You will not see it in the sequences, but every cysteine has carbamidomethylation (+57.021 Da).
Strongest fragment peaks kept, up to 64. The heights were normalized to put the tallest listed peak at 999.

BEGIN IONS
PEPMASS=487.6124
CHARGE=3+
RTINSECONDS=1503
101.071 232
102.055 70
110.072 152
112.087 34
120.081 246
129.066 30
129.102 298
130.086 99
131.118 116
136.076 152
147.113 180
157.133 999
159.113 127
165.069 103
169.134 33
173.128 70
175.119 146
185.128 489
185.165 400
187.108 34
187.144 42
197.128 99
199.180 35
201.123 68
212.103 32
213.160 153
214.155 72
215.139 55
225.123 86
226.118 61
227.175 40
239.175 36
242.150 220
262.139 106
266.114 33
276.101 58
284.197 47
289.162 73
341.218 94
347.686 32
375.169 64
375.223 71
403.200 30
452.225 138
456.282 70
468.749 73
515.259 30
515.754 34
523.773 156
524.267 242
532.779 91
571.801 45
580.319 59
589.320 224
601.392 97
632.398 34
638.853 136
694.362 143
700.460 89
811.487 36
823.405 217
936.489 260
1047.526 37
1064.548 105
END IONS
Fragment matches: y1 +R 175.12, y2 +N 289.16, y3 +Y 452.23, y4 +K 580.32, y5 +N 694.36, y5^2 347.69, y6 +E 823.41, y7 +L 936.49, y7^2 468.75, y8 +Q 1064.55, y8^2 532.78, y9^2 +L 589.32, y10^2 +V 638.85, b2 +AL 185.13, b3 +V 284.20, y6-18^2 403.20, y8-17 1047.53, y8-18^2 523.77, y8-17^2 524.27, a2 157.13, LV-28 internal 185.17, LV internal 213.16, LQ-28 internal 214.16, LQ internal 242.15, VLQ internal 341.22, imm. Q 101.07, imm. E 102.06, imm. R-17 112.09, imm. Y 136.08
Plausible peptides:
#1 ALVLQLENKYNR (99%)
Modifications: none | Mass error: +0.4 ppm | Share of listed intensity explained: 65%

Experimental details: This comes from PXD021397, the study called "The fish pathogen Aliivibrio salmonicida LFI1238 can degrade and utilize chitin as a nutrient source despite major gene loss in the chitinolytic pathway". The material is from Aliivibrio salmonicida LFI1238. Cultures in minimal medium with 1% beta-chitin harvested at mid-exponential phase; supernatant, pellet and chitin-bound fractions; BugBuster lysis, TCA precipitation, short SDS-gel cleanup, in-gel trypsin digestion, C18 ZipTip; label-free LC-MS/MS on Q Exactive. Experimental condition: strain: LFI1238; medium: minimal medium with 1% beta-chitin as sole carbon source; time: mid-exponential phase. Cleavage enzyme: trypsin. The fragmentation method was HCD, and the measurements were made on Q Exactive.